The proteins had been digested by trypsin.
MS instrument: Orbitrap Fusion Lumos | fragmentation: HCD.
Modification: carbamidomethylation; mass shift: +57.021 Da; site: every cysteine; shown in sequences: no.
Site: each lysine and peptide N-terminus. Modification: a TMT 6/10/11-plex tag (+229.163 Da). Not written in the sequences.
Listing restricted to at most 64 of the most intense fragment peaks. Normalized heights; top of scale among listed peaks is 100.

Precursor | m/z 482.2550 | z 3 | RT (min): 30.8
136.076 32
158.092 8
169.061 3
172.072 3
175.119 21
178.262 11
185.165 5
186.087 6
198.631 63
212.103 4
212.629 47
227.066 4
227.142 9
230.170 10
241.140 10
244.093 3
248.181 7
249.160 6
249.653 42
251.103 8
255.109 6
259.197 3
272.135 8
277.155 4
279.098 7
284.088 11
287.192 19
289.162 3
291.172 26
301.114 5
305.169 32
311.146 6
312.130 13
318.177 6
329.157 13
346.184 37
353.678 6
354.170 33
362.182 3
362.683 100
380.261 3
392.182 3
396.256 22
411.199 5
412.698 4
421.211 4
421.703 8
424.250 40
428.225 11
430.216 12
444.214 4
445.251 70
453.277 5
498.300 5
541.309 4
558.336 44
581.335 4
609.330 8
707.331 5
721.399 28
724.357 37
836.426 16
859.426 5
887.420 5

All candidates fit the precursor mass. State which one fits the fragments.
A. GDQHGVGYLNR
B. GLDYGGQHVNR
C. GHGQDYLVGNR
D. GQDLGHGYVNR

(C)
b and y ions matched to peaks: 6 for A, 3 for B, 17 for C and 3 for D.

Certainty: very high, 99%
Assignments: [(136.08, "Y immonium"), (158.09, "y1-NH3"), (172.07, "internal GN"), (175.12, "y1"), (186.09, "internal GQ"), (212.63, "b2++"), (230.17, "whole tag"), (241.14, "b3++"), (244.09, "internal QD"), (249.16, "internal YL-CO"), (251.10, "internal DY-CO"), (259.20, "a1"), (272.14, "y2-NH3"), (277.16, "internal YL"), (279.10, "internal DY"), (287.19, "b1"), (289.16, "y2"), (301.11, "internal GQD"), (305.17, "b4++"), (329.16, "y3-NH3"), (346.18, "y3"), (353.68, "b5-H2O++"), (354.17, "b5-NH3++"), (362.68, "b5++"), (392.18, "internal DYL"), (396.26, "a2"), (424.25, "b2"), (428.23, "y4-NH3"), (444.21, "b6++"), (445.25, "y4"), (453.28, "a3"), (541.31, "y5-NH3"), (558.34, "y5"), (581.34, "a4"), (609.33, "b4"), (707.33, "b5-NH3"), (721.40, "y6"), (724.36, "b5"), (836.43, "y7"), (859.43, "a6"), (887.42, "b6")]